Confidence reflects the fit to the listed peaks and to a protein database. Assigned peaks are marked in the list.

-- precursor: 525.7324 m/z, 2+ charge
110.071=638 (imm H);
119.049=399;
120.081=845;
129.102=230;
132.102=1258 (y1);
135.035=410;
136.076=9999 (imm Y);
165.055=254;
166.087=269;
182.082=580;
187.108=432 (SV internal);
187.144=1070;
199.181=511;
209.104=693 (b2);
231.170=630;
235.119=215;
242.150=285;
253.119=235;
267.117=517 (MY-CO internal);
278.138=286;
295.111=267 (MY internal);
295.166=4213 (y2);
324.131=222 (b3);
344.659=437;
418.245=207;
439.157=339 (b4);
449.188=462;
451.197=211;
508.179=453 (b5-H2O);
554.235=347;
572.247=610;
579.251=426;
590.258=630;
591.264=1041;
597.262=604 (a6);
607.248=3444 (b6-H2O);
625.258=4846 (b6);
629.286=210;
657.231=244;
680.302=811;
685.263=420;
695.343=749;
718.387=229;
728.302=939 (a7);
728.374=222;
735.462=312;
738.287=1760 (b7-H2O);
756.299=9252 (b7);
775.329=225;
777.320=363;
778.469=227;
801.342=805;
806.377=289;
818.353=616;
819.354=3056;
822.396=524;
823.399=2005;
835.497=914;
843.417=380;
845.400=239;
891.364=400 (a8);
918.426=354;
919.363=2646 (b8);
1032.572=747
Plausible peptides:
1) AHDDSVMYL | firm, 99%
Calculated monoisotopic mass: 1049.4488 Da; Precursor mass error: +1.4 ppm; Matched intensity: 64%; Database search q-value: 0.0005; From protein: WD repeat-containing protein 3 (WDR3, Q9UNX4); Location: 631-639; Neutral mass: 1049.450 Da; Stretches of unproven order: A1-H2, S5-V6

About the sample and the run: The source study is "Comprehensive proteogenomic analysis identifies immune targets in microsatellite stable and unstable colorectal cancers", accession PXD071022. This one is from Homo sapiens. Recorded for this sample: material: primary tumor tissue (colon); clinical group: colorectal adenocarcinoma; extract: HLA class I peptides (W6/32 immunoprecipitation). Which protease was used? None; the peptides were measured undigested. Source instrument: Orbitrap Ascend.